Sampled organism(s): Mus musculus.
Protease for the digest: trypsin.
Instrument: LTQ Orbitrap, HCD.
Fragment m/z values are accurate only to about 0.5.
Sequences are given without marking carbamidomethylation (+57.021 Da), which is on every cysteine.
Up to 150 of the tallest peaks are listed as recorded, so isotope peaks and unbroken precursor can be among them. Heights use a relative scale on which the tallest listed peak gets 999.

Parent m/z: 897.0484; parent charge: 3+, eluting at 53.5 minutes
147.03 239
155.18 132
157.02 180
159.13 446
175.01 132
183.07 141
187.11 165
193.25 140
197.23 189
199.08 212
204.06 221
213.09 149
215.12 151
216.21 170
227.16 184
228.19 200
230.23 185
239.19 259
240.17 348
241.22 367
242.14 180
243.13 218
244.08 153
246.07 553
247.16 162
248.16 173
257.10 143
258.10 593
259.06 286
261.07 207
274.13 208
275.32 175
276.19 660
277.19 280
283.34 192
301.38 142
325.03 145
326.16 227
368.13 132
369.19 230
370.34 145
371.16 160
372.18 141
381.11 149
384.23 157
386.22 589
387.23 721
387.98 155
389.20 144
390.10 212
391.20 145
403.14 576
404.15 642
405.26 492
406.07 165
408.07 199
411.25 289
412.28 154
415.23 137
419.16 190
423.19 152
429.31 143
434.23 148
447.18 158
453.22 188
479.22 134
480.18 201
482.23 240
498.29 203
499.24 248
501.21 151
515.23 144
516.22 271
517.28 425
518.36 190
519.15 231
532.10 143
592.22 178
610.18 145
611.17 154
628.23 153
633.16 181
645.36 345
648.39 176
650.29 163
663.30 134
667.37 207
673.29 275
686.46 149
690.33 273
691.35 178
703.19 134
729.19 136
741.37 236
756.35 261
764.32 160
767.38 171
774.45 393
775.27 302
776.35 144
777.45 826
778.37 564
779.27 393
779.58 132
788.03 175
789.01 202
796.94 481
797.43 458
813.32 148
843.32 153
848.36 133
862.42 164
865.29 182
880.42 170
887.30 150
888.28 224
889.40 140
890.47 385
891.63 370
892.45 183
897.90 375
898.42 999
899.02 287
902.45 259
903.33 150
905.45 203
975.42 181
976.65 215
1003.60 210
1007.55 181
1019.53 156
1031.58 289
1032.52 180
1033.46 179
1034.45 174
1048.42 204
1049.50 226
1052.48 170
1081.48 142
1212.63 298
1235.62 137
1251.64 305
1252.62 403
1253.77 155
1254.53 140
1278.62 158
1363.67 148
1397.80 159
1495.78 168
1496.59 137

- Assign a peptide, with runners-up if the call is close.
  CLELEEMM[+15.9949]EEQGYEEQQIQEK (confident)

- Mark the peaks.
  246.07: a2, 274.13: b2, 276.19: y2, 387.23: y6^2 or y3-NH3, 403.14: b3, 404.15: y3, 498.29: b4-H2O, 516.22: b4, 517.28: y4, 518.36: y4 13C, 645.36: y5, 690.33: y11^2, 756.35: b6-H2O, 774.45: b6, 902.45: y7, 903.33: y7 13C, 905.45: b7, 1031.58: y8, 1032.52: y8 13C, 1052.48: b8, 1251.64: y10

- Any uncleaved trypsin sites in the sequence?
  There are none.

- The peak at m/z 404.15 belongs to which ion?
  Ion: y3. m/z: 404.15. Corresponds to the last 3 residues (QEK), charge 1+.

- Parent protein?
  Serine/arginine repetitive matrix protein 2 (Srrm2, Q8BTI8), residues 70 to 90.